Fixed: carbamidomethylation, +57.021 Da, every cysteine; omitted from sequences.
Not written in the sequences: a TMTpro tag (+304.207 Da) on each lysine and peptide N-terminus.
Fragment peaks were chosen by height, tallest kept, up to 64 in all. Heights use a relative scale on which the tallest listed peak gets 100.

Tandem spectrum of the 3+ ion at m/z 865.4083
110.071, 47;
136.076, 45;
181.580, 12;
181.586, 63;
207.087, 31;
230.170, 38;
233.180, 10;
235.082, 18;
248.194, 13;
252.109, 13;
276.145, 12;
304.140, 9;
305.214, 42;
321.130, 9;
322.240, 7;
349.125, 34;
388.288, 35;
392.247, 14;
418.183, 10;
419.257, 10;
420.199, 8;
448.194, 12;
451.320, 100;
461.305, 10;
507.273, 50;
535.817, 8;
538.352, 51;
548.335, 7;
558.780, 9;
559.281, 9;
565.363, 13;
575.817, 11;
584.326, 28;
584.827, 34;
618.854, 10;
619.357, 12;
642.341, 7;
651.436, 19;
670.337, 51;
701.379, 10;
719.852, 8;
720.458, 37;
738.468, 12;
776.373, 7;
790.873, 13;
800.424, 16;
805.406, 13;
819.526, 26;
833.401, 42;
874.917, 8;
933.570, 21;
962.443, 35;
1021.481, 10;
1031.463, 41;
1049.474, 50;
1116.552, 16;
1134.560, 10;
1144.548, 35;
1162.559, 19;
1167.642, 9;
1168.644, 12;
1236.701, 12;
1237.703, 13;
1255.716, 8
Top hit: SDYYESIPS(ph)HNVS(ph)LSK [firm]
Elemental formula: C96[13C]14H172N22[15N]4O41P2
Precursor mass error: +1.2 ppm
Matched intensity: 57%
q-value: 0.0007
Taxon: Plasmodium falciparum
Stretches of unproven order: P8-S13
Fragment assignments: {"451.320": "y1+", "538.352": "y2+", "670.337": "b3+", "507.273": "b2+", "1049.474": "b6+", "110.071": "imm H", "136.076": "imm Y", "833.401": "b4+", "305.214": "cleaved tag", "1031.463": "b6-H2O+", "720.458": "y4-H3PO4+", "962.443": "b5+", "1144.548": "b7-H2O+", "819.526": "y5-H3PO4+", "933.570": "y6-H3PO4+", "1162.559": "b7+", "651.436": "y3+", "800.424": "y4-H2O+", "392.247": "b1+", "805.406": "a4+", "252.109": "internal HN", "1021.481": "a6+", "1134.560": "a7+", "535.817": "y7-H3PO4++", "642.341": "a3+"}

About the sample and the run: This sample is of Plasmodium falciparum 3D7 origin. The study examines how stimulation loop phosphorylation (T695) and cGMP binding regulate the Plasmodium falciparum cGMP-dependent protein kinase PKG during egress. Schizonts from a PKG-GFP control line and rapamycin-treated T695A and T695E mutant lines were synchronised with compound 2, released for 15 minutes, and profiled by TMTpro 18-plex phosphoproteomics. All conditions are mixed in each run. Recorded for this sample: strain: 3D7; material: schizonts; treatment: compound 2 for 2 h then washout for 15 min; extract: phosphopeptides (SMOAC TiO2 and Fe-NTA), high pH reversed-phase fraction; tmt mix: PKG-GFP control, pkg T695A and pkg T695E lines (rapamycin treated), 3 biological x 2 technical replicates; fraction: 4. The sample was digested using trypsin. Fragmentation was carried out by HCD, with Orbitrap Eclipse as the instrument.